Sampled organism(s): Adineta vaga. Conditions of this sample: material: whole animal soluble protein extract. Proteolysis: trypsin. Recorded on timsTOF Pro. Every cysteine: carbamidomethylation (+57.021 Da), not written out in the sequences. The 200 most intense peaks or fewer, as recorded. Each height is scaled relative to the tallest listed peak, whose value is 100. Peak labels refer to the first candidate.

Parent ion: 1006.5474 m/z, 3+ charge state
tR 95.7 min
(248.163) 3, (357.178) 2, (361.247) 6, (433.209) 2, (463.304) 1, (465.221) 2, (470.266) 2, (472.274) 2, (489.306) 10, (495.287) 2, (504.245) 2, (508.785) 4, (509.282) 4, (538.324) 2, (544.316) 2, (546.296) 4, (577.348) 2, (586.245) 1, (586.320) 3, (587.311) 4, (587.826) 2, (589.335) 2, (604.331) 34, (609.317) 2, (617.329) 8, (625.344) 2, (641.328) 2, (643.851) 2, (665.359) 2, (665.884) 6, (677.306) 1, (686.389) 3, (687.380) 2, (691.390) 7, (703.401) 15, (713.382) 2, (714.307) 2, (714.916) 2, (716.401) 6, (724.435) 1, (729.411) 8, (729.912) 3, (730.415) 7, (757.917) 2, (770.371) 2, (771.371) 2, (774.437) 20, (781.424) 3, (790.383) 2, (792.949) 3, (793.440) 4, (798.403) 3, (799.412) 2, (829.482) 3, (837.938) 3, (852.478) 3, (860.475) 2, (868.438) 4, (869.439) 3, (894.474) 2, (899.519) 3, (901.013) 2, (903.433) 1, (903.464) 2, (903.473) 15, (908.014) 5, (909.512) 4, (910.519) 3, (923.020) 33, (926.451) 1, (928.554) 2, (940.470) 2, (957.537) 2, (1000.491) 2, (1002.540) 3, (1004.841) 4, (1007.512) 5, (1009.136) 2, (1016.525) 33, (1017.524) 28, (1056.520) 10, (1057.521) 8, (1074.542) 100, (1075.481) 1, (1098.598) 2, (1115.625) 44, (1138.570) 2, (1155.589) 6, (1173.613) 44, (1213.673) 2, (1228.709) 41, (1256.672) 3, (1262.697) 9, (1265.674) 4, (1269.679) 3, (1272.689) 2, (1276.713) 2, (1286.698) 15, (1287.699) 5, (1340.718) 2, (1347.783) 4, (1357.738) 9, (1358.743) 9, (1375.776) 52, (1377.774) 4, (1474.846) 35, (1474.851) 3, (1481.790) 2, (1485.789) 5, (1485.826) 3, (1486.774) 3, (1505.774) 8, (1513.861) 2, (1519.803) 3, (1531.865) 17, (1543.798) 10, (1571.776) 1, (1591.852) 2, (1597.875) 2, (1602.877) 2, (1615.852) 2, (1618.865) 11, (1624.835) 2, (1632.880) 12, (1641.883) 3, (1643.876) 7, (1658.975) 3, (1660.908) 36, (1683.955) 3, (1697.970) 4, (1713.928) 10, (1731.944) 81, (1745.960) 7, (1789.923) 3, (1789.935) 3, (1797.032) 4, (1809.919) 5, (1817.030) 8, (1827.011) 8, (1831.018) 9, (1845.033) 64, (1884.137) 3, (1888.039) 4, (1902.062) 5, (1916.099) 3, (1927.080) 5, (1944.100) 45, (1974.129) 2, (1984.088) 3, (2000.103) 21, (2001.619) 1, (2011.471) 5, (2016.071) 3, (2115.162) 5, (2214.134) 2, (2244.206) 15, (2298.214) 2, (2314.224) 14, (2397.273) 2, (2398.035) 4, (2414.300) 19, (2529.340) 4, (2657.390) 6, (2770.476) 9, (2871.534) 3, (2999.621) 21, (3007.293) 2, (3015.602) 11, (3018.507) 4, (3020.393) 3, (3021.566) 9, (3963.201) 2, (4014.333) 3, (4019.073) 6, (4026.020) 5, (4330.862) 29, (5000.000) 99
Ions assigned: 248.163 = y2; 361.247 = y3; 489.306 = y4; 604.331 = y5; 703.401 = y6; 774.437 = y7; 1074.542 = y10; 1173.613 = y11; 587.311 = y11 2+; 1286.698 = y12; 643.851 = y12 2+; 1357.738 = y13; 1486.774 = y14; 1543.798 = y15; 1789.935 = y17; 463.304 = b4; 577.348 = b5; 691.390 = b6; 903.473 = b8; 508.785 = b9 2+; 1115.625 = b10; 1228.709 = b11; 1375.776 = b12; 1474.846 = b13; 1531.865 = b14; 1660.908 = b15; 1731.944 = b16; 1845.033 = b17; 923.020 = b17 2+; 1944.100 = b18; 2115.162 = b20; 2244.206 = b21; 2414.300 = b23; 2529.340 = b24; 2657.390 = b25; 2770.476 = b26; 2871.534 = b27; 472.274 = y4-NH3; 586.320 = y5-H2O; 1000.491 = y9-NH3; 1269.679 = y12-NH3; 1340.718 = y13-NH3; 1098.598 = b10-NH3; 729.411 = b13-NH3 2+; 1513.861 = b14-H2O; 757.917 = b14-NH3 2+; 1643.876 = b15-NH3; 1713.928 = b16-H2O; 1827.011 = b17-H2O; 1927.080 = b18-NH3; 1984.088 = b19-NH3; 2298.214 = b22-NH3; 2397.273 = b23-NH3; 1256.672 = b24-NH3 2+; 1347.783 = a12; 1817.030 = a17; 1916.099 = a18; 357.178 = internal-DQI; 433.209 = internal-FVGE; 465.221 = internal-HVNN; 538.324 = internal-PDLVL; 509.282 = b9 2+ M+1; 729.912 = b13-NH3 2+ M+1; 1287.699 = y12 M+1; 1358.743 = y13 M+1
Match: LIHVNNPDLVLFVGEALVGNEAVDQITK, probability 99%
Modified residues: none
Molecular formula: C136H221N35O42
Monoisotopic mass: 3016.6233 Da
Intensity explained: 60%
Bonds covered: 22 of 27
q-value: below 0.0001
Observed mass: 3016.620 Da
Order taken from the database: L1-V4, P7-D8, G19-N20